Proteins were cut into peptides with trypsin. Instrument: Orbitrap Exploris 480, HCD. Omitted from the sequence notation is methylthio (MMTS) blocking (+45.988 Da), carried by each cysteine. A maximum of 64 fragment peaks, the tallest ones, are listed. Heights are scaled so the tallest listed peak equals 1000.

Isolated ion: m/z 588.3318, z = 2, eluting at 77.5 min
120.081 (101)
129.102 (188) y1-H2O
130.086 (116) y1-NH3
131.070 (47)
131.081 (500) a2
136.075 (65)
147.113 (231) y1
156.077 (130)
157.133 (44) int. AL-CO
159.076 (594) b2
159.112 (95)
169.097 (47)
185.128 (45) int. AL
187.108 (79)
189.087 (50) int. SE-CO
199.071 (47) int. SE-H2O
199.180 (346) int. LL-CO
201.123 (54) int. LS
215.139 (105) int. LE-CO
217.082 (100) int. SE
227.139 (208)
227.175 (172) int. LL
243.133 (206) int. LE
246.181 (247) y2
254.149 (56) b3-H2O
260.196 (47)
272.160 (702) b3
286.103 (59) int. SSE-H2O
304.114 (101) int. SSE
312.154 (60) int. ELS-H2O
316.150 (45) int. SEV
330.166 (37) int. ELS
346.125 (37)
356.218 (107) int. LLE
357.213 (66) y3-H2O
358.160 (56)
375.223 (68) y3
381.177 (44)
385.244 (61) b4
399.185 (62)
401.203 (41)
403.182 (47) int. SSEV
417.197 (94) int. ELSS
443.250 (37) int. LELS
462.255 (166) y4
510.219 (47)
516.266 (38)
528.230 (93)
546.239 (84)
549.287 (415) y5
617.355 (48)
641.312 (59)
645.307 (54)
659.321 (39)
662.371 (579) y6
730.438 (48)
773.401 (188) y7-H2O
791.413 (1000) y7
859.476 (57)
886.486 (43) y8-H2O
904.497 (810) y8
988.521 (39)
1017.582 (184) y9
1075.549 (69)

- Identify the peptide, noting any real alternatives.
  1. SALLELSSEVK, probability 90%